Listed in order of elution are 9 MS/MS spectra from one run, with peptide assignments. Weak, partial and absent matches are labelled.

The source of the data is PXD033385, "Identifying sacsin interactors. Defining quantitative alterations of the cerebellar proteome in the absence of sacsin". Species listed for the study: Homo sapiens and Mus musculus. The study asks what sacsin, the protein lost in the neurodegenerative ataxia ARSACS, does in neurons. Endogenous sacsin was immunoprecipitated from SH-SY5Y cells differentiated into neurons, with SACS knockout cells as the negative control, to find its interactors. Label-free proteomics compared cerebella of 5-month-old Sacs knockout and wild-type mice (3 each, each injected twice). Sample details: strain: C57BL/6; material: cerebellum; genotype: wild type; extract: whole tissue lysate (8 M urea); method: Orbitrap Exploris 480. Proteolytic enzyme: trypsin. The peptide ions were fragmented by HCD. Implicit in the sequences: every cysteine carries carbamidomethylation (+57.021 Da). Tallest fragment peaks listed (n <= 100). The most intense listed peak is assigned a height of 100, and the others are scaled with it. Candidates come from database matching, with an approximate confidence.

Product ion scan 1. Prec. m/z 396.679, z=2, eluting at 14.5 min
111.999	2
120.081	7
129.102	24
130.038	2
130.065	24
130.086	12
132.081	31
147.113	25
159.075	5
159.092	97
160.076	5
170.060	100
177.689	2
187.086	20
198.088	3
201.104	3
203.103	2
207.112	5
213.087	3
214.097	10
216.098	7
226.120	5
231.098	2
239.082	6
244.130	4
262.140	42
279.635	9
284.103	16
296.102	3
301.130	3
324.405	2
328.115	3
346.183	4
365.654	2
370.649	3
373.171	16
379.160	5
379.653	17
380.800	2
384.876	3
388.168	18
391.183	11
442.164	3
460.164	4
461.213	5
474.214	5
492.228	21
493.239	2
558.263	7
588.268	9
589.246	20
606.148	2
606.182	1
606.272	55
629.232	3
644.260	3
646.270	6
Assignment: WADSADK
ID confidence: toss-up
Peaks accounted for: {"129.102": "y1-H2O", "130.086": "y1-NH3", "147.113": "y1", "159.075": "internal SA", "159.092": "imm W", "244.130": "y2-H2O", "262.140": "y2", "388.168": "precursor-NH3++", "442.164": "b4-H2O", "588.268": "y6-H2O", "589.246": "y6-NH3", "606.272": "y6"}

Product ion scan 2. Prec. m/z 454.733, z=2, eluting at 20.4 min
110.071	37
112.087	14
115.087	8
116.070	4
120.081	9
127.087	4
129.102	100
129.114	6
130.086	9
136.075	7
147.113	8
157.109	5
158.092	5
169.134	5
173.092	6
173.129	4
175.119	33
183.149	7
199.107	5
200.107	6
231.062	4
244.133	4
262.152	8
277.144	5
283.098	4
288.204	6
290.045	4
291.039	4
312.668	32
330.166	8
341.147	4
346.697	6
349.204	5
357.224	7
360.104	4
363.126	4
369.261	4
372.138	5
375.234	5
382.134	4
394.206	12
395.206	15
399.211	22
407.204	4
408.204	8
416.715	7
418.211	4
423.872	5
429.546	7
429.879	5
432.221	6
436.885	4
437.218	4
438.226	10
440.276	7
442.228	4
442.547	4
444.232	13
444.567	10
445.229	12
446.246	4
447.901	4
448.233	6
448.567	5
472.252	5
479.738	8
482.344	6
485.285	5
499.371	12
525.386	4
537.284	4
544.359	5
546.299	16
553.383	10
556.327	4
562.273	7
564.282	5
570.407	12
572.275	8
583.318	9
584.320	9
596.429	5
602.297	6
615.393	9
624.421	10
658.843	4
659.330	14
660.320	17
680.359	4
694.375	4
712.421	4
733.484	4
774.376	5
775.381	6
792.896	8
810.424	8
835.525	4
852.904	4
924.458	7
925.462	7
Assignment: unidentified

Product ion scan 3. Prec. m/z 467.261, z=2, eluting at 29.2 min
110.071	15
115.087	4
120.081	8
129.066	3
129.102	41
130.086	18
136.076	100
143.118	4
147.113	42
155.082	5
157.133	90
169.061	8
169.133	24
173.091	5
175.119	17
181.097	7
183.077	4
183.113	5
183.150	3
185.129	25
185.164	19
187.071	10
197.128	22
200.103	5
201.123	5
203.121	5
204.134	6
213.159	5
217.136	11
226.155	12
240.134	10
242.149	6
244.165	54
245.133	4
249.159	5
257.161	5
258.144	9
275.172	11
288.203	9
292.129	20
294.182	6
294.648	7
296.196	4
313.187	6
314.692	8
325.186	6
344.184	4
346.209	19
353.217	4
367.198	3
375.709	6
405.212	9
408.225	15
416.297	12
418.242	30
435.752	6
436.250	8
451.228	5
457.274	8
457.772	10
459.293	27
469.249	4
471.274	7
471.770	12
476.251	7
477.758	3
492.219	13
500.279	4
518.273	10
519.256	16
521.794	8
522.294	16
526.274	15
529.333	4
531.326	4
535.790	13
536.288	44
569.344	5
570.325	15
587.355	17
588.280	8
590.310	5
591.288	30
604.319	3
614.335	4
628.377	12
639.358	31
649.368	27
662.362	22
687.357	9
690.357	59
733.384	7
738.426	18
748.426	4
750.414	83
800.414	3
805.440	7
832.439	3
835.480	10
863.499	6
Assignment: unidentified

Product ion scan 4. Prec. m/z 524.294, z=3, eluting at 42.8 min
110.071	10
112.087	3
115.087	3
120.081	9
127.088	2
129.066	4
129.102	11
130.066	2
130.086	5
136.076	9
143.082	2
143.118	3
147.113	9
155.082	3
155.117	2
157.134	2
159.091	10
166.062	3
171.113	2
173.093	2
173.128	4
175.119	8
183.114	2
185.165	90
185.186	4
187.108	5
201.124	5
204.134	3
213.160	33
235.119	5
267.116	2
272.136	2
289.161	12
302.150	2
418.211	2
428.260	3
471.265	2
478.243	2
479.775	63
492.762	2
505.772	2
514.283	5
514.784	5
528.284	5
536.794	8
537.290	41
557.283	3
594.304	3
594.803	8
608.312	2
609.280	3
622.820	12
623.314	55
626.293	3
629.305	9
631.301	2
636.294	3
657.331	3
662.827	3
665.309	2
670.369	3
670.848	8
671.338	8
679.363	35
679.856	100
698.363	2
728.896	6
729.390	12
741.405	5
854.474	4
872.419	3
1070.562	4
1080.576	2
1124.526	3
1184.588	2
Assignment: unknown

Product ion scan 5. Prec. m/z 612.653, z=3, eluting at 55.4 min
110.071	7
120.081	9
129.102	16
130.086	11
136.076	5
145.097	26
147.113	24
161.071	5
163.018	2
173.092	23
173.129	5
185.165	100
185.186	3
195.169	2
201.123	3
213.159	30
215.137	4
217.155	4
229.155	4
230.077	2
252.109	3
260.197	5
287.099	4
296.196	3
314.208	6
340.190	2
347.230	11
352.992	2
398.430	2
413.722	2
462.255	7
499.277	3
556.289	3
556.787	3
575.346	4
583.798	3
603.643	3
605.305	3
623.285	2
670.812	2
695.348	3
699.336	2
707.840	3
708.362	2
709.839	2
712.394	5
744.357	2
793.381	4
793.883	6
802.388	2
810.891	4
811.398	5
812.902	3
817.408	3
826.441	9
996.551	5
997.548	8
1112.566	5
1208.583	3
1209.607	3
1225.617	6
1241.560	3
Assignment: no reliable match

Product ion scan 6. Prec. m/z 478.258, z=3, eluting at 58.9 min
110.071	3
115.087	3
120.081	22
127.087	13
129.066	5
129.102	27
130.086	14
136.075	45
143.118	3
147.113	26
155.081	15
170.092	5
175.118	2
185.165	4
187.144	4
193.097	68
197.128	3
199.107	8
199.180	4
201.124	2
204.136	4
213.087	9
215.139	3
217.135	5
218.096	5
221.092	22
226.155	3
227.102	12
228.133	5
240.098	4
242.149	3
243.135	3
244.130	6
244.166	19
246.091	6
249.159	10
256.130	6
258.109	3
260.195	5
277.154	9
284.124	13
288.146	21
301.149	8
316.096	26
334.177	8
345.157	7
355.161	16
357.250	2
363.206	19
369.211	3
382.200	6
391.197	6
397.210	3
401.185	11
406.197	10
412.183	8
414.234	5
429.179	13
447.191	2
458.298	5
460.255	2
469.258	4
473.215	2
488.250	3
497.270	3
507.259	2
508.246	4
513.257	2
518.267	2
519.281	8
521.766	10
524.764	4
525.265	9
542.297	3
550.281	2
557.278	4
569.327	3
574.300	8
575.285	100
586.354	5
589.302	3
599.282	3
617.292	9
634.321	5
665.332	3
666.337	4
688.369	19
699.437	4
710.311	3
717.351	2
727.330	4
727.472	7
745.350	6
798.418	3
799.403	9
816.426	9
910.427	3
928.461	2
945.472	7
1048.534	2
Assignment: NMVQFNLQTLPK
ID confidence: very likely
Calculated mass: 1431.7544 Da; Bond coverage: 9 of 11; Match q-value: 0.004; From protein: Eukaryotic translation initiation factor 3 subunit D (Eif3d, O70194); Location: 113-124; Residues the ladder does not order: N1-M2, F5-N6
Peaks accounted for: {"120.081": "imm F", "129.102": "y1-H2O", "130.086": "y1-NH3", "147.113": "y1", "218.096": "a2", "226.155": "y2-H2O", "244.166": "y2", "246.091": "b2", "345.157": "b3", "357.250": "y3", "458.298": "y4", "473.215": "b4", "569.327": "y5-NH3", "586.354": "y5", "699.437": "y6"}

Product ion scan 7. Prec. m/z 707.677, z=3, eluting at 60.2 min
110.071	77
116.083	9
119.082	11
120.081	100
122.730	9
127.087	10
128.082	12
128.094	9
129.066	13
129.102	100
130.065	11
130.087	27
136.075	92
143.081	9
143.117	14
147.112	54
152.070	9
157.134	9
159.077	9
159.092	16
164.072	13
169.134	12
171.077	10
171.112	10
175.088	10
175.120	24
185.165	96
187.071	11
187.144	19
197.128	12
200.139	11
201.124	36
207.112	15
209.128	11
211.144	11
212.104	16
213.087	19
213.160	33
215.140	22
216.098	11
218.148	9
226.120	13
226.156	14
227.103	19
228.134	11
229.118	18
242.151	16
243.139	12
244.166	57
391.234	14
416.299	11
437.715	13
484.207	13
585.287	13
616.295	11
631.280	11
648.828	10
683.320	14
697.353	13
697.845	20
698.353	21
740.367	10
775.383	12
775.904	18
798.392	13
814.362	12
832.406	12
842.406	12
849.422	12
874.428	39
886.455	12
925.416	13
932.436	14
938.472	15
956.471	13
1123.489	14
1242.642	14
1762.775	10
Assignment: none found

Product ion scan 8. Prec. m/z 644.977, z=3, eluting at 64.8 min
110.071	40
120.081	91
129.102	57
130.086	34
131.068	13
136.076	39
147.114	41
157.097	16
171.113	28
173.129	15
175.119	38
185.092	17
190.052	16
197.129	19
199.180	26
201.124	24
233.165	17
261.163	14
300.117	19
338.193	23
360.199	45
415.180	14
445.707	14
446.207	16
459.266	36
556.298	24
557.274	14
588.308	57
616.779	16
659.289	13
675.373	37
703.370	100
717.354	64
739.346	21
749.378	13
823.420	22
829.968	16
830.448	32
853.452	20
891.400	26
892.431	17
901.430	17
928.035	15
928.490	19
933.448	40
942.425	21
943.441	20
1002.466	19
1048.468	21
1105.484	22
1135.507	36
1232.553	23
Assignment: no reliable match

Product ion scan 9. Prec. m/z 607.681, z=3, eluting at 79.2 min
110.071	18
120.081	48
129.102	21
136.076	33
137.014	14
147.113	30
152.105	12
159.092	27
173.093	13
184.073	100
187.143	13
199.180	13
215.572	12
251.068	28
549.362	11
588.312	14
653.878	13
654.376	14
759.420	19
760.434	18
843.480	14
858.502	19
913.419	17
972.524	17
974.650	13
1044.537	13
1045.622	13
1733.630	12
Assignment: no reliable match